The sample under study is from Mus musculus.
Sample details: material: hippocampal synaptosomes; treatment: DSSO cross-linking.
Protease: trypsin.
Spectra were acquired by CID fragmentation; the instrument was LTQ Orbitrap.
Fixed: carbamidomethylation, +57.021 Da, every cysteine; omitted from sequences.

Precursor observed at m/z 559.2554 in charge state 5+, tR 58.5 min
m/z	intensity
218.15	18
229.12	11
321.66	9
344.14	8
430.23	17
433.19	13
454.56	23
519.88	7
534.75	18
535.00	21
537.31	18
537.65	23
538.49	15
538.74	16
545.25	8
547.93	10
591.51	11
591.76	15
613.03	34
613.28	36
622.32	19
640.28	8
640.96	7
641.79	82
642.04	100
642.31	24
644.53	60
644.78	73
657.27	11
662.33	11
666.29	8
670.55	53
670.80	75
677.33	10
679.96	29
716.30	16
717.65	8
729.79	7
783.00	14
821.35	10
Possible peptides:
- IDDPTDSKPEDW(+31.99)DKPEHIPDPDAK | very low
Peak assignments:
b17³⁺	679.96
y6	642.31
y12³⁺	454.56
y2	218.15
y4	430.23
b12²⁺	716.30
b6	657.27
b2	229.12
y6²⁺	321.66
y5	545.25
b3	344.14
b18³⁺	717.65
y16³⁺	640.96